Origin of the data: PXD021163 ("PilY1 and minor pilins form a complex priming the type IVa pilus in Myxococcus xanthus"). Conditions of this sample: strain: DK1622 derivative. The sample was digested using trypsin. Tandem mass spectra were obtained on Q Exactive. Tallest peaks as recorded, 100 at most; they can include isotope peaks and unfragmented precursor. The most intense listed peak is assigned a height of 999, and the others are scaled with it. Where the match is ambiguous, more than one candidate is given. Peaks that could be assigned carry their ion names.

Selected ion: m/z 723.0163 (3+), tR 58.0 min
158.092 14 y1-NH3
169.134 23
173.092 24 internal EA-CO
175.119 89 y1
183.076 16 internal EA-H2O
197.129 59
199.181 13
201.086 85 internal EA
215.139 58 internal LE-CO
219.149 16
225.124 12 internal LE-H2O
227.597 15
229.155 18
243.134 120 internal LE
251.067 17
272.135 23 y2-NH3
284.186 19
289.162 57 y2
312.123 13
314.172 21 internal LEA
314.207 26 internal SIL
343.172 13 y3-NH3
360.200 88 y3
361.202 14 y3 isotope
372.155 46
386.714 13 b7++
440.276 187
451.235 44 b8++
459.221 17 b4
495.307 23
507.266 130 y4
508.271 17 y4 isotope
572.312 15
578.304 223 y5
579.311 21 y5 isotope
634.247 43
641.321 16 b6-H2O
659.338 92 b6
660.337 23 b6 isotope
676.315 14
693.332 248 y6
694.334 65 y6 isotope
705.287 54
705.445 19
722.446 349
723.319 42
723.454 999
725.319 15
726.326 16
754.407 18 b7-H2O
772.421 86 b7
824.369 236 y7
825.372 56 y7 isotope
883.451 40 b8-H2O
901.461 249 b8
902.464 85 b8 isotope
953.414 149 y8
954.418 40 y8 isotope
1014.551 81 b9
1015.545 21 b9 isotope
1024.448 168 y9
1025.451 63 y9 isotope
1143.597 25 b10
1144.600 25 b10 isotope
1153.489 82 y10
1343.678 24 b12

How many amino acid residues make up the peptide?
The peptide is 19 residues long.

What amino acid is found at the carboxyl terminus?
Arginine, written R.

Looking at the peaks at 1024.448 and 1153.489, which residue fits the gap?
The observed gap, 129.041, agrees with the residue mass of glutamate (E), 129.043.

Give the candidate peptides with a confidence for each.
* KTNDSILELEAEMDAFANR, very high

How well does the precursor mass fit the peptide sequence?
The theoretical m/z is 723.0160, which gives an error of +0.4 ppm.